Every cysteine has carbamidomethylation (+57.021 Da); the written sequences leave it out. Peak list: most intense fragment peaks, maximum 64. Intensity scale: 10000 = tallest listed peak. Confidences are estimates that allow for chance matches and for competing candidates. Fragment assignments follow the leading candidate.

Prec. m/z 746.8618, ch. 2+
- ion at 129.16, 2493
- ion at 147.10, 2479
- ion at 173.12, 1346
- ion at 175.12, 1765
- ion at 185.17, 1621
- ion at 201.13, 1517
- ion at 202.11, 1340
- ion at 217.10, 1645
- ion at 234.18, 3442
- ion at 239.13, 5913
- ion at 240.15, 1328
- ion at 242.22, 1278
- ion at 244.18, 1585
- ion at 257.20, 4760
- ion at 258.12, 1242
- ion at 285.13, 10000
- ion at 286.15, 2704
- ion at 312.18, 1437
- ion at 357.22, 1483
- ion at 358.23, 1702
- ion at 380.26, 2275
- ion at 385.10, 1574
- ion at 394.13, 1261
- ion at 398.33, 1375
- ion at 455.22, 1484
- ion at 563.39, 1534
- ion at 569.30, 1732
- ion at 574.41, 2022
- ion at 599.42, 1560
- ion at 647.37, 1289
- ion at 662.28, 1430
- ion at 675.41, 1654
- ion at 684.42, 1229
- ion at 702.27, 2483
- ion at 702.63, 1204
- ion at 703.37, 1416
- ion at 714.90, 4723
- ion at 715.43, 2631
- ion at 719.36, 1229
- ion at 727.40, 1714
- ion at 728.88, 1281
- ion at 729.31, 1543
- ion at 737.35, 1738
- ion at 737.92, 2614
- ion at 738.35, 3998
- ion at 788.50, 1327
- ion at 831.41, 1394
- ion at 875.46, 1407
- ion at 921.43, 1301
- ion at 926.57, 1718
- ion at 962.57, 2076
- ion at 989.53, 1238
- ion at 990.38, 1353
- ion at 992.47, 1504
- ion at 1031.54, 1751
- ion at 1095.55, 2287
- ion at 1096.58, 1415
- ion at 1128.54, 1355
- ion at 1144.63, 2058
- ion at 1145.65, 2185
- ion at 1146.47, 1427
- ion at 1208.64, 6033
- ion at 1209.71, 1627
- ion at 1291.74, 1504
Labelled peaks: 147.10 (y1 +K) | 234.18 (y2 +S) | 563.39 (y5 +ESI) | 662.28 (y6 +V) | 1095.55 (y10) | 1208.64 (y11 +L) | 285.13 (b2 +HF) | 398.33 (b3 +L) | 455.22 (b4 +G) | 569.30 (b5 +N) | 831.41 (b7 +M[+15.9949]D) | 129.16 (y1-H2O) | 217.10 (y2-NH3) | 380.26 (b3-H2O) | 1128.54 (b10-H2O) | 257.20 (a2) | 738.35 (precursor-H2O^2) | 1096.58 (y10 13C) | 1209.71 (y11 13C)
Likeliest peptide: HFLGNM[+15.9949]DVESISK, high
Molecular formula: C64H101N17O22S
Calculated monoisotopic mass: 1491.7028 Da
Precursor mass error: +4.2 ppm
Intensity explained: 40%
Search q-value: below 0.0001
Source protein: Geranylgeranyl reductase (Nmar_1514, A9A4V6)
Location: 398-410
Species: Nitrosopumilus maritimus
Residues whose order the peaks leave open: H1-F2, M6-D7, E9-I11

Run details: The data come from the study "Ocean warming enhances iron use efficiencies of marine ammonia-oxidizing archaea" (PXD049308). The sample was sourced from Nitrosopumilus maritimus SCM1. The study asks how growth temperature and iron availability interact to shape iron requirements and iron use efficiency in the marine ammonia-oxidizing archaeon Nitrosopumilus maritimus SCM1. Cultures were grown at 23, 27 and 32 °C under low-iron (250 nM) and high-iron (1.25 µM) conditions, and whole-cell proteomes were compared. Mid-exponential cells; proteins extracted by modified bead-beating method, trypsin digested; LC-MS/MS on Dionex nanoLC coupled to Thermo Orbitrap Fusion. Enzyme used for proteolysis: trypsin. MS instrument: Orbitrap Fusion. Fragment m/z values are accurate only to about 0.5.